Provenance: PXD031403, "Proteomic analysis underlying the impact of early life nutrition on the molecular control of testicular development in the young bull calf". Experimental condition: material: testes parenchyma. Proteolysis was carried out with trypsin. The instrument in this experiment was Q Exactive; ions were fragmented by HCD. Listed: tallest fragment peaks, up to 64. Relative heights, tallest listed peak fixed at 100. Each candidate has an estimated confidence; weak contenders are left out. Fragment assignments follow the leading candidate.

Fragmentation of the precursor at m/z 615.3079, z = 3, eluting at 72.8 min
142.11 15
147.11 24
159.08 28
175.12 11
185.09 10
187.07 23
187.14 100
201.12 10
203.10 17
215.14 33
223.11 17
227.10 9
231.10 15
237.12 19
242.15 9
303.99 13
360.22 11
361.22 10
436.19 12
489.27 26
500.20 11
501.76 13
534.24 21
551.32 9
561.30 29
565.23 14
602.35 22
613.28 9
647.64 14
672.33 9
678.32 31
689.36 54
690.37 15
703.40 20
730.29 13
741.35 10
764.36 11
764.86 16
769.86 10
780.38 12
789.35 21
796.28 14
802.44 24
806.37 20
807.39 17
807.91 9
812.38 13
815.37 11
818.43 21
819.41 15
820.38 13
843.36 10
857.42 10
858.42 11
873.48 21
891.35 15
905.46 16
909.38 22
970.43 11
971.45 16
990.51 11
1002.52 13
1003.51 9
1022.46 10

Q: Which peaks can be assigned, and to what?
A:
175.12	y1 +R
361.22	y3 +VS
561.30	y5 +AE
689.36	y6 +Q
802.44	y7 +L
873.48	y8 +A
231.10	b2 +TE
730.29	b7
237.12	y4-NH3++
672.33	y6-NH3
203.10	a2
500.20	internal PEGSE
613.28	internal PEGSEL

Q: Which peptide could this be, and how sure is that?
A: {"TEPEGSELQALQAEVSR": "99%"}
Further peaks fit a co-eluting peptide: EADEMHTLLQLEC[Carbamidomethyl]EK, charge 3, m/z 615.95; its peaks: y1 147.11, y3 436.19, y4 565.23, y5 678.32, y6 806.37